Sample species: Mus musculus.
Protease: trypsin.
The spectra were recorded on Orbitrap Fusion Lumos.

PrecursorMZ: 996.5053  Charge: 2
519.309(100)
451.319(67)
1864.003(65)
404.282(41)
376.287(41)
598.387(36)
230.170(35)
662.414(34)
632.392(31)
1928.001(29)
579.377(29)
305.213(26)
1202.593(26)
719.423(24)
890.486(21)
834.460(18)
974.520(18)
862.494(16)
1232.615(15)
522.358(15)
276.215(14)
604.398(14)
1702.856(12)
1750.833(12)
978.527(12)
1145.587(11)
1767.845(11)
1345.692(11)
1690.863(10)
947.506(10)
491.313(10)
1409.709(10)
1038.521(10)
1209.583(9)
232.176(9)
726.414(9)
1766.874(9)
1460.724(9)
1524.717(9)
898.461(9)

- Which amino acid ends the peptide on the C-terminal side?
  The residue is lysine (K).

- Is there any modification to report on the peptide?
  Modified: yes (a TMTpro tag on the N-terminus, oxidation on M8, oxidation on M11 and a TMTpro tag on K14).

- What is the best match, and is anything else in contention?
  (tmtpro)-VDISGNGM(ox)GDM(ox)GAK(tmtpro)
How sure: 99%
Alternative assignments: nothing close

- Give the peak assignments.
  451.32 is y1, 522.36 is y2, 579.38 is y3, 726.41 is y4, 898.46 is y6, 404.28 is b1, 519.31 is b2, 632.39 is b3, 719.42 is b4, 890.49 is b6, 947.51 is b7, 662.41 is y4-CH4SO, 834.46 is y6-CH4SO, 1038.52 is y8-CH4SO, 1209.58 is y10-CH4SO, 1524.72 is y13-CH4SO, 1202.59 is b10-CH4SO, 376.29 is a1, 491.31 is a2, 604.40 is a3, 862.49 is a6, 305.21 is intact tag